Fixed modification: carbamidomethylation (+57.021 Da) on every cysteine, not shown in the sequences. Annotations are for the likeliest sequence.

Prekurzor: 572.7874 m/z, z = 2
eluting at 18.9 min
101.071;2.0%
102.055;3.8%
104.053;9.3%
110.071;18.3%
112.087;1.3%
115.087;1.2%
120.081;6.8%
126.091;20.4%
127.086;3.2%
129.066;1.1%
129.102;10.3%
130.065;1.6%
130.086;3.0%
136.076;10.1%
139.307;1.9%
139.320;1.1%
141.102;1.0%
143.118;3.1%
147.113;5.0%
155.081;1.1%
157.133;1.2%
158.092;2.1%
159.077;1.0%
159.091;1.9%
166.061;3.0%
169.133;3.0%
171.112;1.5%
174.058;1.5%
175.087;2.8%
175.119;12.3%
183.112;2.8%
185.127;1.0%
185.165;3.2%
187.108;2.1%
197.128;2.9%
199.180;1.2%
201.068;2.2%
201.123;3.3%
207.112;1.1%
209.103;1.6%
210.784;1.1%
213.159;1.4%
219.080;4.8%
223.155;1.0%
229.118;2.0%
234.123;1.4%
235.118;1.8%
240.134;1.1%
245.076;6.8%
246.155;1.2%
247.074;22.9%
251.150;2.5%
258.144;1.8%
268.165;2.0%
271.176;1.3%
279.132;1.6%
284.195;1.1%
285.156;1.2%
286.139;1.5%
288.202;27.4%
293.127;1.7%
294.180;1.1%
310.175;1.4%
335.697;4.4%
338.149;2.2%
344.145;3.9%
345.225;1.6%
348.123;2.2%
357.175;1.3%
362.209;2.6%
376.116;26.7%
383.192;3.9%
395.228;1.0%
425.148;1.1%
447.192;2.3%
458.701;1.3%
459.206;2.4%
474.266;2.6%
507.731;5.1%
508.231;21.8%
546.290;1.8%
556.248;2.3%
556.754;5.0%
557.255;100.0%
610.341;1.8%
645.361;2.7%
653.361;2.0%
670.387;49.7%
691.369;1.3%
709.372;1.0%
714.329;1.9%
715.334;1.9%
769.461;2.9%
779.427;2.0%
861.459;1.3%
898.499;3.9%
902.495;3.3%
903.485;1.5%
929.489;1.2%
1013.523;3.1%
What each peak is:
ion	m/z
y1	175.12
y2	288.20
y4	474.27
y6	670.39
y6++	335.70
y7	769.46
y8	898.50
y9	1013.52
b2	247.07
b3	376.12
y1-NH3	158.09
y2-NH3	271.18
y6-NH3	653.36
a2	219.08
a3	348.12
internal-PVA	268.17
internal-VAD	286.14
internal-DEV	344.15
internal-PVAD	383.19
imm. E	102.06
imm. M	104.05
imm. R-NH3	112.09
Peptide matches:
1. MDEVPVADIR (prob. 0.99)
PTMs: none
Molecular formula: C48H81N13O17S
Calculated mass: 1143.5594 Da
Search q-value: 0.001
Organism: Streptomyces coelicolor
Neutral mass: 1143.560 Da

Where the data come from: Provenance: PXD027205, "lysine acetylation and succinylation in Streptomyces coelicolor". Taxon: Streptomyces coelicolor. Conditions of this sample: strain: M145; material: mycelium cells; medium: TSB with 50 mM glucose; time: log phase, 2 days. Protease for the digest: trypsin. The measurements used Q Exactive HF-X as the mass spectrometer and HCD for fragmentation.